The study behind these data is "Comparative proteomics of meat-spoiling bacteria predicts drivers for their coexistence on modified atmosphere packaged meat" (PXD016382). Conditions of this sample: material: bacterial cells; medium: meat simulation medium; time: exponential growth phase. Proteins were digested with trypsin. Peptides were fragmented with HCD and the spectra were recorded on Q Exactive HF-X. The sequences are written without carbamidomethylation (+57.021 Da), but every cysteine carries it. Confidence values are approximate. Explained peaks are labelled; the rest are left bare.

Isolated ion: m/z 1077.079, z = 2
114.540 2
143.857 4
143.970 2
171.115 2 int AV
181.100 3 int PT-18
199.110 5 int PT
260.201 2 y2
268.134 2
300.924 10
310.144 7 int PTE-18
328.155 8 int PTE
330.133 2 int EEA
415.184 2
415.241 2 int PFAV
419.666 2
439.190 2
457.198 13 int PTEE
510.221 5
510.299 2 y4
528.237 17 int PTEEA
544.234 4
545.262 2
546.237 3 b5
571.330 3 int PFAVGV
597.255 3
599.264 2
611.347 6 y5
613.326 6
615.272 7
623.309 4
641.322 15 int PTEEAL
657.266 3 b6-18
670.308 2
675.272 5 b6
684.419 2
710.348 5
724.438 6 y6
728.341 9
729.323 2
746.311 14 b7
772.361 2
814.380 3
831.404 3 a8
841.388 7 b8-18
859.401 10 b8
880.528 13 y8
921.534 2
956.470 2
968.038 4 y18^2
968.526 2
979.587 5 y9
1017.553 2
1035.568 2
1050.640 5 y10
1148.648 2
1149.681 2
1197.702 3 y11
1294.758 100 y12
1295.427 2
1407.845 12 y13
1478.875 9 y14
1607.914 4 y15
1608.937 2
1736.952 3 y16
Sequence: MSPTEEALPFAVGVITSYLK, probability 0.99
Formula: C99H157N21O30S | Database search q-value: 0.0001